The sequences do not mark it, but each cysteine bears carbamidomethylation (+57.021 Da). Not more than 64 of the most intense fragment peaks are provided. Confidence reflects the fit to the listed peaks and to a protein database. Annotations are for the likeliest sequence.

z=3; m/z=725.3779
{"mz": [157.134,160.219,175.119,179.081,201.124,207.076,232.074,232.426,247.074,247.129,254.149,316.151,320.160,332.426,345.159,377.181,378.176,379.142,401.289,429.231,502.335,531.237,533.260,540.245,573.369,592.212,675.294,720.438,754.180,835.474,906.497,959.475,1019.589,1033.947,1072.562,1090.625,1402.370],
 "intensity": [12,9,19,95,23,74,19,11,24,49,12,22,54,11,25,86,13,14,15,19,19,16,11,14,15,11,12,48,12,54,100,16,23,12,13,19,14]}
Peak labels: 175.119: y(1), 179.081: a(1), 201.124: int(LS), 207.076: b(1), 320.160: b(2), 377.181: b(3), 401.289: y(3), 502.335: y(4), 540.245: b(4), 573.369: y(5), 720.438: y(6), 835.474: y(7), 906.497: y(8), 1019.589: y(9), 1090.625: y(10)
Leading candidate: [Carbamyl]-YLGYLSSEQALADFATLIR, good, 90%
Modified residues: carbamylation on the N-terminus | Molecular formula: C99H152N24O31 | Precursor mass error: +2.9 ppm | Intensity explained: 65% | Bonds covered: 13 of 18 | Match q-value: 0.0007 | Protein match: Lysosomal Pro-X carboxypeptidase (NEMVEDRAFT_v1g120931, A7SJW1) | Protein positions: 84-102 | Organism: Nematostella vectensis | Order not shown by the fragments: L5-Q9

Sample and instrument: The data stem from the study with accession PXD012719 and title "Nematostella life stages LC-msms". Organism: Nematostella vectensis. The digestion used trypsin. Mass spectrometer: Q Exactive. Fragmentation method: HCD.